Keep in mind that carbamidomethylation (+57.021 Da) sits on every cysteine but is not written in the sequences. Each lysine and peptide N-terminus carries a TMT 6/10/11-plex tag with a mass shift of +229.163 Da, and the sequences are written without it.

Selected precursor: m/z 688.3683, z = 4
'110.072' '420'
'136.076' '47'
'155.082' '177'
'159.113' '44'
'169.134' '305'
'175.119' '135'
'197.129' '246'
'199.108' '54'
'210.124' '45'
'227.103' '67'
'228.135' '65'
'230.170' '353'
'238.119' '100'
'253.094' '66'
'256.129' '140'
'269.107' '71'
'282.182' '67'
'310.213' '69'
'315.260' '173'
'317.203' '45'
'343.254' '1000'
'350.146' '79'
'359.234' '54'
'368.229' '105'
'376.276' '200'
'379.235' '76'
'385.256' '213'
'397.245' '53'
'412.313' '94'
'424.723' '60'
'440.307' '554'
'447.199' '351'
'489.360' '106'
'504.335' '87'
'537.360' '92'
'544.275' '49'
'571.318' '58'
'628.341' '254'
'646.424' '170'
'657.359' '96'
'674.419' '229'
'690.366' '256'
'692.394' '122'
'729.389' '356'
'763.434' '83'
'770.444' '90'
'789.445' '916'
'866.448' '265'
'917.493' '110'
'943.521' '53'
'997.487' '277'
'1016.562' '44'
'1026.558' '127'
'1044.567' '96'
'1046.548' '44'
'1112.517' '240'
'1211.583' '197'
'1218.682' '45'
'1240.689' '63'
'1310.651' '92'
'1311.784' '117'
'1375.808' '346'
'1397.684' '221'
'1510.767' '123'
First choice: LPPHDPGTPVLSVVDMHTGGEPLR 0.99
Modified residues: only the fixed ones
Molecular formula: C119[13C]4H197N32[15N]O36S
Calculated mass: 2749.4424 Da
Error: +0.6 ppm
Bond coverage: 19 of 23
Source protein: Trans-3-hydroxy-L-proline dehydratase (L3HYPDH, Q96EM0)
Residues: 10-33
Taxon: Homo sapiens
Neutral mass: 2749.444 Da
Explained peaks:
110.072 → H immonium
155.082 → internal PG
169.134 → internal PV-CO
175.119 → y1
197.129 → internal PV
199.108 → internal TP
227.103 → internal EP
230.170 → cleaved tag
238.119 → internal PGT-H2O
253.094 → internal HD
256.129 → internal PGT
269.107 → internal MH
310.213 → internal PVL
315.260 → a1
343.254 → b1
350.146 → internal PHD
368.229 → y3-NH3
385.256 → y3
397.245 → internal PVLS
412.313 → a2
424.723 → y8-H2O 2+
440.307 → b2
447.199 → internal PPHD
537.360 → b3
571.318 → y5
628.341 → y6
646.424 → a4
674.419 → b4
729.389 → y7
770.444 → b13 2+
789.445 → b5
866.448 → y8
917.493 → p 3+
943.521 → b7
997.487 → y9
1026.558 → b8-H2O
1044.567 → b8
1112.517 → y10
1211.583 → y11
1240.689 → b10
1310.651 → y12
1397.684 → y13
1510.767 → y14

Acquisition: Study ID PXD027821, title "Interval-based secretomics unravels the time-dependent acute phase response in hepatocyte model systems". Material from Homo sapiens was analysed. Sample conditions: material: secretome (cell culture supernatant). Protein cleavage by trypsin. Data were collected on Q Exactive.